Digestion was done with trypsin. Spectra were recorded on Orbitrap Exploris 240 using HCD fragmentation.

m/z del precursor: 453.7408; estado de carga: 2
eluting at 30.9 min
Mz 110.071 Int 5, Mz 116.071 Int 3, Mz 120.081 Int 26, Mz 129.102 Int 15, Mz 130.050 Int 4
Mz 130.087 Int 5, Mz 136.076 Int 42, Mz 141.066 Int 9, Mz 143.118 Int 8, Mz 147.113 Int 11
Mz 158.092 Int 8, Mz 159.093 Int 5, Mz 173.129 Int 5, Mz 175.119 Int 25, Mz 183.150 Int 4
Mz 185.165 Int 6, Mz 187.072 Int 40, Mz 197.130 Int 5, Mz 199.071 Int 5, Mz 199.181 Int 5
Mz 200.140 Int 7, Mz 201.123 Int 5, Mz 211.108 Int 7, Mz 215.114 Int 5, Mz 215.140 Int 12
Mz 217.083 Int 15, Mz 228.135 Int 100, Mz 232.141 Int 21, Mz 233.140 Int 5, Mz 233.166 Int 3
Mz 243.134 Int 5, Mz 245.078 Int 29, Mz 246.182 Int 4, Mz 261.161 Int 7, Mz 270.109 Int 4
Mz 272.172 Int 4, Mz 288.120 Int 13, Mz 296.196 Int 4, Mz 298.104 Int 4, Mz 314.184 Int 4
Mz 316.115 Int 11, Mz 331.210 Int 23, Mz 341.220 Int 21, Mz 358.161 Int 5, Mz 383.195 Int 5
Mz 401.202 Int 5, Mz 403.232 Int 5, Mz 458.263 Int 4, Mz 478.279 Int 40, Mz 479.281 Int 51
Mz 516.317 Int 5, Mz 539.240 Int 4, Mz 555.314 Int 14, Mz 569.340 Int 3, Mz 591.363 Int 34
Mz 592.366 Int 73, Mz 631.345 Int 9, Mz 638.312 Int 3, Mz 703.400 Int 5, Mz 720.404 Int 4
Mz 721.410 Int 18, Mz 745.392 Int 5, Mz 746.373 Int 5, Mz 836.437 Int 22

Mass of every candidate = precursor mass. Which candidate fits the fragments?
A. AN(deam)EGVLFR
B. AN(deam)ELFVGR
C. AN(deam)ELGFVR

AN(deam)ELFVGR (B). How many b and y ions match? 5 for A, 8 for B and 6 for C.

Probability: 0.99
What each peak is:
- y1, 175.119
- y2, 232.141
- y3, 331.210
- y4, 478.279
- y5, 591.363
- y6, 720.404
- b2, 187.072
- b3, 316.115
- y1-NH3, 158.092
- y2-NH3, 215.114
- y3-NH3, 314.184
- b3-H2O, 298.104
- a3, 288.120
- N(deam)EL internal, 358.161
- Imm-F, 120.081